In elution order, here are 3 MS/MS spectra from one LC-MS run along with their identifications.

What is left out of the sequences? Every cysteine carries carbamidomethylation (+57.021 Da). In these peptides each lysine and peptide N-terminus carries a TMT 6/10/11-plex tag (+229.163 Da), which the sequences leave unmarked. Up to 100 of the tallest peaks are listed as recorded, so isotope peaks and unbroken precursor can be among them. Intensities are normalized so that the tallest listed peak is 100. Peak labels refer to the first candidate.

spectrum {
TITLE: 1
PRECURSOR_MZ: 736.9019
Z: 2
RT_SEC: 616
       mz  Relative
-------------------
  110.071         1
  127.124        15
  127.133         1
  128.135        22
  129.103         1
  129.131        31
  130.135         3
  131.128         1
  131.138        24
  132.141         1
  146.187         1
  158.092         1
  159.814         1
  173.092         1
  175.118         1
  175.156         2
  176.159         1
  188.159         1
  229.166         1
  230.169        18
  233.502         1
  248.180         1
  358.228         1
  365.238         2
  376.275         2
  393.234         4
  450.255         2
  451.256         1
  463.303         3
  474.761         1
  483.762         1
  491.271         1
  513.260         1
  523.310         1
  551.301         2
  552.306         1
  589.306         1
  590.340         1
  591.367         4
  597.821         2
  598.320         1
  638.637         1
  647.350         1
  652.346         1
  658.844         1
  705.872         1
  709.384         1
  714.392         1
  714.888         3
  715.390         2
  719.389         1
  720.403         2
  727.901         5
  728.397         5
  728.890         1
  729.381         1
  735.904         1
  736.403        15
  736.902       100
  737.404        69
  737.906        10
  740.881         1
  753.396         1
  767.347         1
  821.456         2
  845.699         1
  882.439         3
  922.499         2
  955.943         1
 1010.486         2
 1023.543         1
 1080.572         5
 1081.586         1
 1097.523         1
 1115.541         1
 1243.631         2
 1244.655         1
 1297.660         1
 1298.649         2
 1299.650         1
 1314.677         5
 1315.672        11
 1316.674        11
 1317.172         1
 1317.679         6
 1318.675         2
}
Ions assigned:
- y1+, 376.28
- y2+, 463.30
- y3+, 591.37
- y4+, 720.40
- y5+, 821.46
- y6+, 922.50
- y7+, 1023.54
- y8+, 1080.57
- b1+, 393.23
- b2+, 450.26
- b3+, 551.30
- b4+, 652.35
- b5+, 753.40
- b6+, 882.44
- b7+, 1010.49
- b8+, 1097.52
- a1+, 365.24
- a3+, 523.31
- p-H2O++, 727.90
- p++, 736.90
- cleaved tag, 230.17
- reporter, 127.12
- reporter, 127.13
- reporter, 128.14
- reporter, 129.13
- reporter, 130.14
- reporter, 131.14
- reporter M+1, 132.14
- b2+ M+1, 451.26
- b3+ M+1, 552.31
- p-H2O++ M+1, 728.40
- p++ M+1, 737.40
- p++ M+2, 737.91
Possible peptides: {"YGTTTEQSK": 0.99}

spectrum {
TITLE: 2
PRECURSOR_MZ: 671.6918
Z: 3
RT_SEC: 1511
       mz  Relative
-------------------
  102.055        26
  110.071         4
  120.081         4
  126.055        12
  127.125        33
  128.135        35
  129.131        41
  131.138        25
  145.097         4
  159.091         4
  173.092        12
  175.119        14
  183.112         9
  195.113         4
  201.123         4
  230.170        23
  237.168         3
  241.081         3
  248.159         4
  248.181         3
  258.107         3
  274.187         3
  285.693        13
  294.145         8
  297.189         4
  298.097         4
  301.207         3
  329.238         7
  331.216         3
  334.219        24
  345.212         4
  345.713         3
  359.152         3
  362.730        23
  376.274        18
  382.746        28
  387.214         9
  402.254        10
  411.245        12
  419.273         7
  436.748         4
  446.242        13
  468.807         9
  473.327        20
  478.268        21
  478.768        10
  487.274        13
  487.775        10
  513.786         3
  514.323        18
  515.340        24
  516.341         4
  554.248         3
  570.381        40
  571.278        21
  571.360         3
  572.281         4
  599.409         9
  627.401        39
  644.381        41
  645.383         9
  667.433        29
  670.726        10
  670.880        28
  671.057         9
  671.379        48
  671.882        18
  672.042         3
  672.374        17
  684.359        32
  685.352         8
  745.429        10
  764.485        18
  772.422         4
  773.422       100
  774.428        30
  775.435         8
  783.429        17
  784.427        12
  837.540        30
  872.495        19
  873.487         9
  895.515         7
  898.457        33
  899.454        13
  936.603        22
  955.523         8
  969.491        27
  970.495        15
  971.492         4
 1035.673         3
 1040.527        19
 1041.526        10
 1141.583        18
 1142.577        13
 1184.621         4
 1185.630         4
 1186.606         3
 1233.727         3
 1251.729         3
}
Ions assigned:
- y1+, 175.12
- y2+, 274.19
- y3+, 411.25
- y4+, 571.28
- y5+, 684.36
- y6+, 783.43
- y7+, 898.46
- y8+, 969.49
- y9+, 1040.53
- y10+, 1141.58
- y12++, 685.35
- b1+, 301.21
- b2+, 402.25
- b3+, 515.34
- b4+, 644.38
- b5+, 773.42
- b6+, 872.50
- y4-NH3+, 554.25
- b7-H2O+, 955.52
- a5+, 745.43
- int. AAD, 258.11
- imm E, 102.06
- imm H, 110.07
- cleaved tag, 230.17
- reporter, 127.13
- reporter, 128.14
- reporter, 129.13
- reporter, 131.14
- b3+ M+1, 516.34
- y4+ M+1, 572.28
- b4+ M+1, 645.38
- b5+ M+1, 774.43
- b5+ M+2, 775.44
- y6+ M+1, 784.43
- y7+ M+1, 899.45
- y8+ M+1, 970.50
- y8+ M+2, 971.49
- y9+ M+1, 1041.53
- y10+ M+1, 1142.58
Possible peptides: {"ATLEEVTAADVICHVR": 0.99}
Probably mixed in: VANIPLVVESPPPPK (3+), giving y1+ 376.27, y2+ 473.33, y3+ 570.38, b4+ 627.40, y4+ 667.43, y5+ 764.49, b6+ 837.54, b7+ 936.60, b8+ 1035.67

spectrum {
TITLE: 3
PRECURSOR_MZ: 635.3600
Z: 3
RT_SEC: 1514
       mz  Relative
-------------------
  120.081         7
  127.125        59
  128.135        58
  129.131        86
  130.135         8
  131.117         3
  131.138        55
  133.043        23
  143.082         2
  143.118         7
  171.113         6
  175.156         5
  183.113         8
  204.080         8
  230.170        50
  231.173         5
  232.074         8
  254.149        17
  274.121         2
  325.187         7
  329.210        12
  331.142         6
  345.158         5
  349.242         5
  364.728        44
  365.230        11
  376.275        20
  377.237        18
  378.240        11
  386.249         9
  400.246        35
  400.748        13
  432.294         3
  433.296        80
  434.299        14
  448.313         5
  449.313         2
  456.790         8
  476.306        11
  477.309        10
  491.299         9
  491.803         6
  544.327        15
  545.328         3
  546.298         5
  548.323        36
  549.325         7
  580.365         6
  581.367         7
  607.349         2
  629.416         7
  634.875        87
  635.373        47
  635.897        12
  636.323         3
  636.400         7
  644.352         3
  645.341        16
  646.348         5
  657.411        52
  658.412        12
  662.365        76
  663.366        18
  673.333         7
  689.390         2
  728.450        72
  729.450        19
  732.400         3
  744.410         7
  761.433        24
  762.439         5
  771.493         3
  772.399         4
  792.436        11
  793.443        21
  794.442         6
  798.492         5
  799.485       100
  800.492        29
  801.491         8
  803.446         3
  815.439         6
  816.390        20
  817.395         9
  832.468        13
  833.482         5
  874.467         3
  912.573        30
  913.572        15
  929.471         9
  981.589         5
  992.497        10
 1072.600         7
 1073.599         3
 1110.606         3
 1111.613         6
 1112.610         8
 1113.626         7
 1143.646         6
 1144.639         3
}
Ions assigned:
- y1+, 376.28
- y2+, 433.30
- y3+, 548.32
- y4+, 662.37
- y5+, 761.43
- y6+, 832.47
- y7+, 992.50
- b4+, 544.33
- b5+, 657.41
- b6+, 728.45
- b7+, 799.49
- b8+, 912.57
- b9+, 1072.60
- b10+, 1143.65
- y4-H2O+, 644.35
- y4-NH3+, 645.34
- y5-NH3+, 744.41
- y6-NH3+, 815.44
- a5+, 629.42
- a7+, 771.49
- int. AA, 143.08
- int. GI-CO, 143.12
- int. GI, 171.11
- int. CA-CO, 204.08
- int. CA, 232.07
- int. LC, 274.12
- int. CAV, 331.14
- int. ALC, 345.16
- imm C(cam), 133.04
- cleaved tag, 230.17
- reporter, 127.13
- reporter, 128.14
- reporter, 129.13
- reporter, 130.14
- reporter, 131.14
- cleaved tag M+1, 231.17
- y2+ M+1, 434.30
- b4+ M+1, 545.33
- y3+ M+1, 549.33
- y4-NH3+ M+1, 646.35
- b5+ M+1, 658.41
- y4+ M+1, 663.37
- b6+ M+1, 729.45
- y5+ M+1, 762.44
- b7+ M+1, 800.49
- b7+ M+2, 801.49
- b8+ M+1, 913.57
- b9+ M+1, 1073.60
Possible peptides: {"IGSGIAALCAVNDGK": 0.99}

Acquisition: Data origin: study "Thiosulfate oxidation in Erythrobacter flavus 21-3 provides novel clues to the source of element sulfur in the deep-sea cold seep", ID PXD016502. The sample is from Qipengyuania flava. Recorded for this sample: strain: 21-3; genome: CP032228; material: cells; genotype: wild type; medium: 2216E marine broth in artificial seawater. Proteolysis: trypsin. Fragment spectra were generated by HCD and measured on Q Exactive Plus.